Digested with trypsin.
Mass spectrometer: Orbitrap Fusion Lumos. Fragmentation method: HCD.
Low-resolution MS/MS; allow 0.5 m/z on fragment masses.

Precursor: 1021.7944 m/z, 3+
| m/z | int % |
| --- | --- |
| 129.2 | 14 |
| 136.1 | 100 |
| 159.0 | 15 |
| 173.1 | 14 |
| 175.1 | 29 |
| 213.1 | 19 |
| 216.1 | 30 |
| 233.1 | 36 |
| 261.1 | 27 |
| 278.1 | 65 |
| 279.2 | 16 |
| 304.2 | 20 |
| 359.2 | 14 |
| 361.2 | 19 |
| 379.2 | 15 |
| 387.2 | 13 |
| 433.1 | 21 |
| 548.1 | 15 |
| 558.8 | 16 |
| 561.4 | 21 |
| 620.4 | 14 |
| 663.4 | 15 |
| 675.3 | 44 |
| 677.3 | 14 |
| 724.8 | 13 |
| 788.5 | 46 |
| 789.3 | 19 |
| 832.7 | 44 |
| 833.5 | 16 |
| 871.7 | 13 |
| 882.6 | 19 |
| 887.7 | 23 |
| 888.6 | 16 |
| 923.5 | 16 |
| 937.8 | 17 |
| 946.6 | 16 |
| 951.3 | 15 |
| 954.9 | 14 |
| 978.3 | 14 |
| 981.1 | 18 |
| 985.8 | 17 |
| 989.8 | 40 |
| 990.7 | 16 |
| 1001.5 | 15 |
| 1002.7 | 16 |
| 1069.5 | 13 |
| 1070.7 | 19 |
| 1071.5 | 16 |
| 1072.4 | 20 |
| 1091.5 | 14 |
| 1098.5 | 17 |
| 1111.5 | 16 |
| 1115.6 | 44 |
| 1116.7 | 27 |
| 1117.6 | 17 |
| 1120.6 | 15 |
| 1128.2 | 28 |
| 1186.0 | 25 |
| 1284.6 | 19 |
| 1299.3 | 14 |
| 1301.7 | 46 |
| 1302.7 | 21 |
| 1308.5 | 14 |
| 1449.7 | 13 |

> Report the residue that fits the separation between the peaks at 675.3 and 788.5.
The two peaks differ by 113.2; this matches leucine or isoleucine (L/I), residue mass 113.1.

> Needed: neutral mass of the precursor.
Mass (neutral) 3062.361 Da, computed as (m/z − 1.00728) × 3.

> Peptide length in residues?
Number of residues: 25.

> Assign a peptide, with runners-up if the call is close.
{"YNTADEDNYSQVTNFWNNVLNKEER": 0.99}

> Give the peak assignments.
  175.1 y1
  304.2 y2
  433.1 y3
  561.4 y4
  675.3 y5
  788.5 y6
  887.7 y7
  1001.5 y8
  1115.6 y9
  1301.7 y10
  832.7 y13 2+
  989.8 y16 2+
  1128.2 y18 2+
  278.1 b2
  379.2 b3
  923.5 b8
  1098.5 y9-NH3
  261.1 b2-NH3
  361.2 b3-H2O
  548.1 b5-NH3
  677.3 b6-NH3
  1186.0 y19 2+ or b20-H2O 2+
  1284.6 y10-NH3 or b11-NH3
  136.1 Imm-Y
  159.0 Imm-W
  789.3 y6 13C
  888.6 y7 13C
  1116.7 y9 13C
  1302.7 y10 13C

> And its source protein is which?
Catalase (A0A913WTG8), residues 429 to 453.

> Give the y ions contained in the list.
y1, y2, y3, y4, y5, y6, y7, y8, y9, y10, y13, y16 and y18.